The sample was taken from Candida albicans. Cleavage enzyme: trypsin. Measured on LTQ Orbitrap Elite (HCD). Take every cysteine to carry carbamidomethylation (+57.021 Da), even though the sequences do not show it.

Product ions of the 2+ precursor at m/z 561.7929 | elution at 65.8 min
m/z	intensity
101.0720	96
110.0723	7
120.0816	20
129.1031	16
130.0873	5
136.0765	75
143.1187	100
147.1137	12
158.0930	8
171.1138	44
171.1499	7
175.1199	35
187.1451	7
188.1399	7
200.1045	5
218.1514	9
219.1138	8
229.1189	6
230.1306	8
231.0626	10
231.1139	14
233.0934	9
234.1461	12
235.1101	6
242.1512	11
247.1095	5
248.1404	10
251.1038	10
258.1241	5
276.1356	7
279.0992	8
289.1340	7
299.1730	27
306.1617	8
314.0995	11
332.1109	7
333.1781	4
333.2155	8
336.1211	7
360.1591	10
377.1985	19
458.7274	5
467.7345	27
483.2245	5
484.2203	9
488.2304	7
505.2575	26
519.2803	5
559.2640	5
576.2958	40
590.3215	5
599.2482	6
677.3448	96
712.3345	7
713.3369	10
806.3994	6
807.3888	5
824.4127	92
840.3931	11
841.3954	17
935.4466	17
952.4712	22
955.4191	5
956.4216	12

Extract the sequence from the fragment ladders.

The neutral mass calculated from the precursor m/z 561.7929 and charge 2+ is 1121.571 Da.

y series read C-terminus first; origin at water plus a proton (19.018):
y1 175.1199: +156.1021 = R
y2 306.1617: +131.0418 = M
y3 377.1985: +71.0368 = A
y4 505.2575: +128.0590 = Q
y5 576.2958: +71.0383 = A
y6 677.3448: +101.0490 = T
y7 824.4127: +147.0679 = F
y8 952.4712: +128.0585 = Q
Delta (MH+ - last y): 170.11 = maybe A + V, or G + L/I; order not shown

b-ion series, N-terminus onward, starting at 1.007 (a proton):
b2 171.1138: +170.1065 = maybe A + V, or G + L/I; order not shown
b3 299.1730: +128.0592 = Q

Sequence with mass gaps: (170.1065 Da)QFTAQAMR.

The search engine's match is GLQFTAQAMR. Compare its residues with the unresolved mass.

170.1065: GL, 170.106 by calculation
Its calculated mass is 1121.565 Da, and the precursor gives 1121.571.

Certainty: very strong
Interpreted peaks: y1 175.1199 | y2 306.1617 | y3 377.1985 | y4 505.2575 | y5 576.2958 | y6 677.3448 | y7 824.4127 | y8 952.4712 | b2 171.1138 | b3 299.1730 | y1-NH3 158.0930 | y2-NH3 289.1340 | y4-NH3 488.2304 | y5-NH3 559.2640 | y7-H2O 806.3994 | y7-NH3 807.3888 | y8-NH3 935.4466 | y8-H2O^2+ 467.7345 | a2 143.1187 | int AQ 200.1045 | int LQ 242.1512 | int QF-CO 248.1404 | int QF 276.1356 | imm(Q) 101.0720 | imm(F) 120.0816
Likely also present: DDTISASVDAK [z=2] - y1 147.1137 | y2 218.1514 | b2 231.0626 | b3 332.1109 | y3 333.1781 | y5 519.2803 | y6 590.3215